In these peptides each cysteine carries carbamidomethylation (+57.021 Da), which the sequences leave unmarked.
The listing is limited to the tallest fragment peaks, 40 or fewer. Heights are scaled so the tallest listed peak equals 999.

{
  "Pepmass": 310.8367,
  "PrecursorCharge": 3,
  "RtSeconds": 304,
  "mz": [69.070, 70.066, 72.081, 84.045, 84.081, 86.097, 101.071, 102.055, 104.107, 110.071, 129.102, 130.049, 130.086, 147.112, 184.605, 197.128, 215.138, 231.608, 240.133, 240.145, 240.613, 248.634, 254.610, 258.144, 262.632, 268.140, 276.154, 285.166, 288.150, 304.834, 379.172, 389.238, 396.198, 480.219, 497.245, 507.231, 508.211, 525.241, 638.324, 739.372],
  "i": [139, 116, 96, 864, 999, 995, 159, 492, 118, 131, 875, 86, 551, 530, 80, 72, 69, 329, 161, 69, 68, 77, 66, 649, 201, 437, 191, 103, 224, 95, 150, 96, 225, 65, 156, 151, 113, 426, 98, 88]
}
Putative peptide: QRQELEK (confident)
Modified residues: none
Formula: C38H67N13O14
Error: -5.1 ppm
Matched intensity: 75%
Cleavages seen: 4 of 6
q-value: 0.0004
Stretches of unproven order: Q1-R2, Q3-E4
Matched peaks: 84.05 = E-H2O immonium | 84.08 = K-NH3 immonium | 86.10 = L/I immonium | 101.07 = a1 | 102.06 = E immonium | 129.10 = y1-H2O | 130.09 = y1-NH3 | 147.11 = y1 | 258.14 = y2-H2O | 262.63 = b4-H2O²⁺ | 268.14 = b2-NH3 | 276.15 = y2 | 285.17 = b2 | 304.83 = precursor-H2O³⁺ | 389.24 = y3 | 396.20 = b3-NH3 | 525.24 = b4-NH3 | 638.32 = b5-NH3

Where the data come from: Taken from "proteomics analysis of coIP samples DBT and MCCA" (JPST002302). organism=Mus musculus. The sample: genotype: wild type; treatment: anti-MCCA antibody pull-down. Enzyme used for proteolysis: trypsin. Which instrument and fragmentation? Q Exactive and HCD.